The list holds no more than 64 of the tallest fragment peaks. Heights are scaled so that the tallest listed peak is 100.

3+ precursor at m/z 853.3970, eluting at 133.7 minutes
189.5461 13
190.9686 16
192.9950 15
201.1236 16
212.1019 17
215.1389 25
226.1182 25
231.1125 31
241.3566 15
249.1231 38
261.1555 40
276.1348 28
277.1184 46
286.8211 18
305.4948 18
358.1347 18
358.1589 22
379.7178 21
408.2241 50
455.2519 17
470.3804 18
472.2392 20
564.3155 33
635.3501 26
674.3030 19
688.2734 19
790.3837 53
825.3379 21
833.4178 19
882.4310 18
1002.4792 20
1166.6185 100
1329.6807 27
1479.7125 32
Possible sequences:
1) GAFESGM[+15.9949]TSAHHYPGTYLAGVFNK (90%)
Molecular formula: C115H164N30O35S
Calculated mass: 2557.1696 Da
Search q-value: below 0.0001
From protein: Hydrolase, haloacid dehalogenase-like family (CT1315, Q8KCU5)
Residues: 288-311
Organism: Chlorobaculum tepidum
Residues whose order the peaks leave open: G1-F3, E4-H12, P14-L18, G20-V21, N23-K24
Fragment assignments: 261.1555 y2 | 276.1348 b3 | 408.2241 y3 | 564.3155 y5 | 635.3501 y6 | 1166.6185 y11 | 1329.6807 y12

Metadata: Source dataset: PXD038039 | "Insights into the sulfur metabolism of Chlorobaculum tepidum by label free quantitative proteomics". Organism(s): Chlorobaculum tepidum TLS. The sample: material: whole cell lysate; time: 20 hours post incubation. Enzyme used for proteolysis: trypsin. How were the ions fragmented? By HCD.